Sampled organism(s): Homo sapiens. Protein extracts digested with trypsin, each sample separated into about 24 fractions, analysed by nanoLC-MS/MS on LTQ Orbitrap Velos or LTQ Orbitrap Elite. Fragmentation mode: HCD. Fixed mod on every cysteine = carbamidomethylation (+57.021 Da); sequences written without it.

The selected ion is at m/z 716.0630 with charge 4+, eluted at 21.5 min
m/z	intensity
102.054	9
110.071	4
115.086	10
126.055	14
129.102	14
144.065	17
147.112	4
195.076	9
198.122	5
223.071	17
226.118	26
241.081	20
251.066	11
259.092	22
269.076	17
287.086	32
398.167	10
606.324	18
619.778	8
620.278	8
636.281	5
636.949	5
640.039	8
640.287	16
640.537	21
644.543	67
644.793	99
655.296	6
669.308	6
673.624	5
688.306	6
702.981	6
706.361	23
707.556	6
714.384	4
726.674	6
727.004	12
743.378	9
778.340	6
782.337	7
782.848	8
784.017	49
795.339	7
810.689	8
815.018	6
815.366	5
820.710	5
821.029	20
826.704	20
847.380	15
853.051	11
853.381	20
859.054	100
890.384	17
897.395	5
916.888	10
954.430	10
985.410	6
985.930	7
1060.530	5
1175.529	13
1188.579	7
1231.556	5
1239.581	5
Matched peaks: 147.112 = y1 +K; 606.324 = y5; 743.378 = y6 +H; 619.778 = y10++; 688.306 = y11++ +H; 890.384 = y15++; 954.430 = y16++ +K; 702.981 = y18+++ +AQ; 726.674 = y19+++ +A; 1175.529 = y21++ +GD; 784.017 = y21+++; 826.704 = y22+++ +Q; 620.278 = y22++++; 859.054 = y23+++ +P; 644.543 = y23++++; 897.395 = y24+++ +D; 287.086 = b2 +(ac)-ED; 129.102 = y1-H2O; 269.076 = b2-H2O; 144.065 = a1; 259.092 = a2; 398.167 = int. DPQG; 102.054 = imm E; 110.071 = imm H; 644.793 = y23++++ 13C; 727.004 = y19+++ 13C
Likeliest peptide: (ac)-EDPQGDAAQKTDTSHHDQDHPTFNK (prob. 0.99)
Formula: C118H173N37O47 | Theoretical neutral mass: 2860.2285 Da | Error: -1.9 ppm | Explained intensity: 61% | Organism: Homo sapiens | Neutral mass: 2860.223 Da